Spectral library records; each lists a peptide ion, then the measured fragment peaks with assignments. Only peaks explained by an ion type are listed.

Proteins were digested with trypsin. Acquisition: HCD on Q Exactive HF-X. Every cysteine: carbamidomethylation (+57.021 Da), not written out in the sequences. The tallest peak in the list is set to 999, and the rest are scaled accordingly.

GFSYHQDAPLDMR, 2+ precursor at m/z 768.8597
1231.5533|170 = b11
1082.5186|186 = y9
945.4578|322 = y8
928.4270|62 = y8-NH3
906.3850|125 = b8
835.3481|122 = b7
817.3989|251 = y7
760.3480|91 = precursor-NH3++
759.8554|40 = precursor-H2O++
720.3171|99 = b6
702.3737|271 = y6
666.8129|111 = y11++
631.3340|200 = y5
623.2936|81 = y10++
592.2598|152 = b5
564.2640|159 = a5
541.7631|312 = y9++
306.1634|999 = y2
301.1341|47 = int(YH)
292.1330|112 = b3
274.1221|53 = b3-H2O
266.1285|56 = int(HQ)
229.1213|46 = int(LD)
205.1005|69 = b2
187.0745|47 = int(DA)
177.1046|67 = a2
175.1215|96 = y1
136.0775|95 = imm. Y
110.0730|181 = imm. H
Confidence: high, 99%

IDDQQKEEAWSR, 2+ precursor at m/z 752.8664
1243.5809|72 = b10
1033.5149|290 = y8
1016.5031|97 = y8-NH3
905.4639|564 = y7
777.3643|664 = y6
744.3549|406 = precursor-NH3++
743.8643|282 = precursor-H2O++
728.3631|64 = b6
696.3253|475 = y11++
687.8138|90 = y11-NH3++
648.3202|348 = y5
638.8085|999 = y10++
629.8024|71 = y10-H2O++
600.2746|167 = b5
581.2970|207 = y9++
572.7831|403 = y9-NH3++
572.2903|262 = y9-H2O++
519.2756|310 = y4
517.2640|63 = y8++
487.1859|96 = int(DDQQ)
472.2089|174 = b4
448.2376|201 = y3
359.1242|112 = int(DDQ)
344.1504|148 = b3
262.1554|268 = y2
257.1299|69 = int(QQ)
244.0969|180 = int(DQ)
229.1213|181 = b2
201.1276|72 = a2
175.1214|187 = y1
101.0727|86 = imm. Q
Confidence: high, 99%